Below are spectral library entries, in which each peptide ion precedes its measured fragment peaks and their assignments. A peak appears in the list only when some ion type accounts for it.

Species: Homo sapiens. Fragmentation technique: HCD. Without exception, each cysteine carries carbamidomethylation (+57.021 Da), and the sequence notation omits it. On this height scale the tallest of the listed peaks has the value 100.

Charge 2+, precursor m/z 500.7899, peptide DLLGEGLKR
143.117[1] (int LG-28)
158.092[1] (y1-17)
171.112[3] (int LG)
175.118[21] (y1)
187.070[2] (int GE)
199.180[3] (int LL-28)
201.122[89] (a2)
227.174[1] (int LL)
229.117[41] (b2)
237.162[3] (y4^2)
244.091[2] (int GEG)
286.185[2] (y2-17)
292.678[4] (y5-18^2)
300.154[1] (int LGE)
301.683[2] (y5^2)
303.212[4] (y2)
324.190[1] (b3-18)
330.193[15] (y6^2)
342.201[2] (b3)
357.174[2] (int LGEG)
377.730[1] (y7-18^2)
386.735[28] (y7^2)
399.221[2] (b4)
416.295[2] (y3)
443.277[3] (y8^2)
456.291[2] (y4-17)
473.317[37] (y4)
491.785[1] (precursor-18^2)
584.348[2] (y5-18)
602.359[13] (y5)
641.369[3] (y6-18)
642.356[5] (y6-17)
659.380[100] (y6)
754.454[1] (y7-18)
755.440[3] (y7-17)
772.463[46] (y7)
P(correct): 99%

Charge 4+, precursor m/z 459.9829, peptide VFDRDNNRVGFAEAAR
102.055[16] (immonium E)
112.087[7] (immonium R-17)
120.081[100] (immonium F)
158.092[12] (y1-17)
175.119[44] (y1)
219.149[11] (a2)
246.155[8] (y2)
317.192[23] (y3)
446.236[12] (y4)
492.586[12] (y13^3)
517.271[9] (y5)
530.928[15] (y14^3)
579.951[43] (y15^3)
587.291[8] (b10^2)
602.814[9] (y11^2)
660.329[5] (y12^2)
660.826[10] (b11^2)
721.357[10] (y7)
P(correct): 99%